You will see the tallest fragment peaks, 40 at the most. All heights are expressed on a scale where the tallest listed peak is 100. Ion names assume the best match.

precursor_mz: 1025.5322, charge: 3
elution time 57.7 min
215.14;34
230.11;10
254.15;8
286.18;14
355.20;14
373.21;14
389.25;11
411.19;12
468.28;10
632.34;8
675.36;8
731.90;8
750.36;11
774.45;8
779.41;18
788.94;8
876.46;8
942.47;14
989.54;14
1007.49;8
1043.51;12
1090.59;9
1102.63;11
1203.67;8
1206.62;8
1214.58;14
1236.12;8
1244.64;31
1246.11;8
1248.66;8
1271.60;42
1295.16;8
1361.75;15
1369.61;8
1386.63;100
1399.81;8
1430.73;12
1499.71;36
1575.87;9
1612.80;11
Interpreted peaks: 389.25 y3, 632.34 y5, 779.41 y6, 942.47 y7, 1043.51 y8, 1214.58 y10, 1271.60 y11, 1386.63 y12, 1499.71 y13, 750.36 y13^2, 1612.80 y14, 1244.64 y22^2, 1430.73 y26^2, 215.14 b2, 286.18 b3, 373.21 b4, 675.36 b13^2, 731.90 b14^2, 1575.87 b15, 1369.61 y12-17, 1236.12 y22-17^2, 355.20 b4-18, 468.28 b5-18
Sequence: TIASLTPHLDKGDILIDGGNTYFQDTIR
ID confidence: very strong
Could also be: none found
PTMs: none; Theoretical neutral mass: 3073.5720 Da; Precursor error: +0.9 ppm; Protein: 6-phosphogluconate dehydrogenase, decarboxylating (gndA, A0A6L9JIG6); Position in protein: 83-110; Residues whose order the peaks leave open: T1-I2, L5-T6, P7-D13, G19-N20, Q24-D25, T26-R28

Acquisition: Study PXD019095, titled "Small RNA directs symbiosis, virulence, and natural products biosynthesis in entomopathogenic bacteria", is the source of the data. organism=Photorhabdus laumondii. Enzyme: trypsin. The measurements were made on Q Exactive.